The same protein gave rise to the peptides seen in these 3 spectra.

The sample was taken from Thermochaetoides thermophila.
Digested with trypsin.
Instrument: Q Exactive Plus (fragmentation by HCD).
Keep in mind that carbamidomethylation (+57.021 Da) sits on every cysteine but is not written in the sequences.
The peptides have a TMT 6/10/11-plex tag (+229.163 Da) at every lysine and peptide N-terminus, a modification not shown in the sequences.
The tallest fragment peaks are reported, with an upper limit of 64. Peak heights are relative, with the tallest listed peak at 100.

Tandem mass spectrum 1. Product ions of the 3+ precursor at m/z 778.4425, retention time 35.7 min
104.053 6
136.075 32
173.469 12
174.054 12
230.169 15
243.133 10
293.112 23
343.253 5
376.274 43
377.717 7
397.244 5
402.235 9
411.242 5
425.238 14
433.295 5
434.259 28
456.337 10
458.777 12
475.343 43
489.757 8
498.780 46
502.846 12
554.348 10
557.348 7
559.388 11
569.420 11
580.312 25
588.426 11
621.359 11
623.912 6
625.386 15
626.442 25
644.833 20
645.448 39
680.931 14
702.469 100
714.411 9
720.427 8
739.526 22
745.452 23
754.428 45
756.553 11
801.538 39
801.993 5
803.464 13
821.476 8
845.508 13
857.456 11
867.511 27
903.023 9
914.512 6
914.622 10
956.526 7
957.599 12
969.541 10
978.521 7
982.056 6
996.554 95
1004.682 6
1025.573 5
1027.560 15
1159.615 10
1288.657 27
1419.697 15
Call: AGPVAELEYEMLVGGIVK
P(correct): 0.99
Competing matches: -
Peak identities: 376.274 y1, 475.343 y2, 588.426 y3, 645.448 y4, 702.469 y5, 801.538 y6, 914.622 y7, 554.348 b4, 625.386 b5, 754.428 b6, 867.511 b7, 996.554 b8, 1159.615 b9, 1288.657 b10, 1419.697 b11, 243.133 int EL, 293.112 int EY, 104.053 immonium M, 136.075 immonium Y, 230.169 intact tag

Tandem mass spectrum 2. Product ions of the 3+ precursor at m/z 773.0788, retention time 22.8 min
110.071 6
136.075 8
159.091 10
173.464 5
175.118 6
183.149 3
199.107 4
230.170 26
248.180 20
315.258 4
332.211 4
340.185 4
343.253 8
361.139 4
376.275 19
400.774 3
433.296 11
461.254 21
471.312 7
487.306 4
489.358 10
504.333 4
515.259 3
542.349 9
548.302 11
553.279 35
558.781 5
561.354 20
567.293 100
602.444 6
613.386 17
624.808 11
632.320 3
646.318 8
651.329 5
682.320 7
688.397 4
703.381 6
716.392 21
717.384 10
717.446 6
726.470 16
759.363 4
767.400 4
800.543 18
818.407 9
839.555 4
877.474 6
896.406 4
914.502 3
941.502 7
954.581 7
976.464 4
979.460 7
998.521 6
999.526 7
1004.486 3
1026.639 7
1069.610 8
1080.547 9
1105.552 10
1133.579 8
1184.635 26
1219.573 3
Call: IQAAILDDDPDEEKMR
P(correct): 0.90
Competing matches: -
Peak identities: 175.118 y1, 332.211 y3++, 461.254 y5++, 1133.579 y7, 567.293 y7++, 624.808 y8++, 682.320 y9++, 343.253 b1, 471.312 b2, 542.349 b3, 613.386 b4, 726.470 b5, 839.555 b6, 954.581 b7, 1069.610 b8, 1184.635 b9, 558.781 y7-NH3++, 315.258 a1, 767.400 p-NH3+++, 487.306 int EK, 230.170 intact tag

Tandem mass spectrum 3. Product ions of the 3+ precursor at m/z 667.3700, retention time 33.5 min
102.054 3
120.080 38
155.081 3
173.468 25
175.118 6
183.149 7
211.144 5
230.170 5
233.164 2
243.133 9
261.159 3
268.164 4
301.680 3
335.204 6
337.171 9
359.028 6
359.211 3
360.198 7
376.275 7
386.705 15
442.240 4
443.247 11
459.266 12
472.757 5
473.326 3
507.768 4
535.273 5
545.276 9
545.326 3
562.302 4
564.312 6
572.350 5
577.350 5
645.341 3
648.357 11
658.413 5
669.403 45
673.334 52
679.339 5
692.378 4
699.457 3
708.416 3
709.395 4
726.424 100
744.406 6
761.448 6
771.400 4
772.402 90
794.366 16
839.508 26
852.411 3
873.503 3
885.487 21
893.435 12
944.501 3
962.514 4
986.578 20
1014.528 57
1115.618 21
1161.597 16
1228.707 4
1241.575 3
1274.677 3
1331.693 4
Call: EGEQVIEFLGPIVGQR
P(correct): 0.99
Competing matches: -
Peak identities: 175.118 y1, 360.198 y3, 459.266 y4, 572.350 y5, 669.403 y6, 335.204 y6++, 726.424 y7, 839.508 y8, 986.578 y9, 1115.618 y10, 1228.707 y11, 359.211 b1, 545.276 b3, 673.334 b4, 772.402 b5, 885.487 b6, 1014.528 b7, 1161.597 b8, 1274.677 b9, 1331.693 b10, 442.240 y4-NH3, 709.395 y7-NH3, 645.341 a4, 744.406 a5, 155.081 int GP, 183.149 int PI-CO, 211.144 int PI, 233.164 int FL-CO, 243.133 int IE, 261.159 int FL, 268.164 int LGP, 102.054 immonium E, 120.080 immonium F, 230.170 intact tag

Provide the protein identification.
TBP-associated factor 6 (CTHT_0027640, G0S770, Chaetomium thermophilum).

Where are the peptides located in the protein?
IQAAILDDDPDEEKMR (197-212), AGPVAELEYEMLVGGIVK (401-418), EGEQVIEFLGPIVGQR (445-460).

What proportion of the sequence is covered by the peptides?
50 of 480 residues (10%).